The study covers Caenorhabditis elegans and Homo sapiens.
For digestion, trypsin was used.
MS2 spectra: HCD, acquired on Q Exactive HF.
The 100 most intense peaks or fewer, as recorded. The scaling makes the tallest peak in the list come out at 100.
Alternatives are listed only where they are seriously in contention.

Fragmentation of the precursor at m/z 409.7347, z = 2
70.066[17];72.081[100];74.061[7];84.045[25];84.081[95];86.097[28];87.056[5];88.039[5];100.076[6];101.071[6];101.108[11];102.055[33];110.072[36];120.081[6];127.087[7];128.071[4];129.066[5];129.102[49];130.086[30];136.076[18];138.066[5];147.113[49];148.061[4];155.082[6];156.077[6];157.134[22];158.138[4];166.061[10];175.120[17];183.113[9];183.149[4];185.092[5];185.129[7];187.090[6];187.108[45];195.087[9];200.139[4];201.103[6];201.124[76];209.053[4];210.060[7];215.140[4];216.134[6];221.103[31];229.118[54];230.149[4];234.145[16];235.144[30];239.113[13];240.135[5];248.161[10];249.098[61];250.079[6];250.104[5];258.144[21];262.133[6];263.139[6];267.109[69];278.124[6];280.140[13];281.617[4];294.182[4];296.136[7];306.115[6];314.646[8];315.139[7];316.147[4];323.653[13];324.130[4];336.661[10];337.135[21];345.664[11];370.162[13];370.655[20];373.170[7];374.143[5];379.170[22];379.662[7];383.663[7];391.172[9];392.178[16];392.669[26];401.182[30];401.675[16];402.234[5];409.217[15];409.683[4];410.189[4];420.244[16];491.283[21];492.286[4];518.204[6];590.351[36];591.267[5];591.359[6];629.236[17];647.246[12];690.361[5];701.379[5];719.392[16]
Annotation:
| m/z | ion |
|---|---|
| 147.113 | y1 |
| 234.145 | y2 |
| 420.244 | y3 |
| 491.283 | y4 |
| 590.351 | y5 |
| 719.392 | y6 |
| 229.118 | b2 |
| 129.102 | y1-18 |
| 130.086 | y1-17 |
| 216.134 | y2-18 |
| 402.234 | y3-18 |
| 701.379 | y6-18 |
| 201.124 | a2 |
| 72.081 | imm. V |
| 84.045 | imm. E-18 |
| 84.081 | imm. K-17 |
| 101.108 | imm. K |
| 102.055 | imm. E |
| 492.286 | y4 13C |
| 591.359 | y5 13C |
Leading candidate: VEVAK[+58.0055]SK [75%]
Precursor neutral mass: 817.455 Da